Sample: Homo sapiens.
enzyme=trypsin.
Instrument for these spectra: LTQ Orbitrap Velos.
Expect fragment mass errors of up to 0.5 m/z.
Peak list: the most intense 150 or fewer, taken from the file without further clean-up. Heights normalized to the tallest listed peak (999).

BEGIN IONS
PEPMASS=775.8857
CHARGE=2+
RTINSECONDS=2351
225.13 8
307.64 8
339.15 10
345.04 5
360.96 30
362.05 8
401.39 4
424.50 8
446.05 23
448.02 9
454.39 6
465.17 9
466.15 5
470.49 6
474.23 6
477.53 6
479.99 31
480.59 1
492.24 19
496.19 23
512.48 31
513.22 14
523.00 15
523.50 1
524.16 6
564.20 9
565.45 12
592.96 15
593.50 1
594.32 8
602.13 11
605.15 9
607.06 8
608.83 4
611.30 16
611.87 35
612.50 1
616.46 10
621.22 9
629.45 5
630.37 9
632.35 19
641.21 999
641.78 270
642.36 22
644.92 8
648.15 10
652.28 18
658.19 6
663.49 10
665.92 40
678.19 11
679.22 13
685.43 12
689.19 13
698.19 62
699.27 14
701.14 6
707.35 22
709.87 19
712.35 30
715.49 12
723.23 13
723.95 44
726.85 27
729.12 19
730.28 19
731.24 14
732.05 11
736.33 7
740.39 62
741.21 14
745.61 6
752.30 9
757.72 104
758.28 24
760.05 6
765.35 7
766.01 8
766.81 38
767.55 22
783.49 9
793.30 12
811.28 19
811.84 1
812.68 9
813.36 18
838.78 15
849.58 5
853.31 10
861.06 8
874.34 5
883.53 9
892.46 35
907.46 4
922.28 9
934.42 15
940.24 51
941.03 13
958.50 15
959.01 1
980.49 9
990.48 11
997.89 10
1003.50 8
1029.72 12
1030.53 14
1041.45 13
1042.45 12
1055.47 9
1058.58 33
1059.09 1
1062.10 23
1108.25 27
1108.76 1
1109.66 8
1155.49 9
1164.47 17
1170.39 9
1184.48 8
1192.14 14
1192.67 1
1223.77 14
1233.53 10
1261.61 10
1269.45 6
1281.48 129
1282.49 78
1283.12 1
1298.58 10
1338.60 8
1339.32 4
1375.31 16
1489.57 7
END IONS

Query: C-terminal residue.
Arginine (R).

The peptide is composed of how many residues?
It contains 14 residues.

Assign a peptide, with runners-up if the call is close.
VGIPEDSIFTMADR [probable]

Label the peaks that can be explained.
360.96 = y3; 362.05 = y3 13C; 496.19 = b5; 641.21 = y11^2; 698.19 = b7; 699.27 = b7 13C; 740.39 = y6; 741.21 = y6 13C; 766.81 = precursor-18^2; 1281.48 = y11; 1282.49 = y11 13C

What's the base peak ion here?
Ion: y11^2. m/z: 641.21. Corresponds to the last 11 residues (PEDSIFTMADR), charge 2+.

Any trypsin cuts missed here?
Missed cleavages: none.

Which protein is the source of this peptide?
Protein AMBP (AMBP, P02760), residues 172 to 185.